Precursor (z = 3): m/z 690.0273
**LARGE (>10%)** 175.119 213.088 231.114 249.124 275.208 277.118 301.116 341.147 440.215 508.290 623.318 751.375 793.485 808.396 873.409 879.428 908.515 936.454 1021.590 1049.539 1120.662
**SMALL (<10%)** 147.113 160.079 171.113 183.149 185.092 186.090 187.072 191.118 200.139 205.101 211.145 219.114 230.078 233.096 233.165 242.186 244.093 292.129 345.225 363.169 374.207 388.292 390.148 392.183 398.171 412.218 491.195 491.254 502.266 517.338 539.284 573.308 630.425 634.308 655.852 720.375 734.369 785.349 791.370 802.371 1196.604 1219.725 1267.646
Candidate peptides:
1. EFMTPDQVVIDYLELKK, 70%
2. EFMTPDQVVIDYIELKK, 30%
The sequence fits with Ile and with Leu.
Precursor neutral mass: 2067.060 Da
Peak annotations for the leading candidate:
m/z 147.11: y1
m/z 275.21: y2
m/z 388.29: y3
m/z 517.34: y4
m/z 630.43: y5
m/z 793.49: y6
m/z 908.52: y7
m/z 1021.59: y8
m/z 1120.66: y9
m/z 1219.73: y10
m/z 277.12: b2
m/z 390.15: b3-H2O
m/z 491.20: b4-H2O
m/z 249.12: a2
m/z 341.15: PDQ internal
m/z 392.18: IDY internal
m/z 440.22: PDQV internal
m/z 491.25: VIDY internal
m/z 539.28: PDQVV internal

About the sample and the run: Enzymatic digestion was performed using trypsin. Spectra were acquired by HCD fragmentation; the instrument was Q Exactive.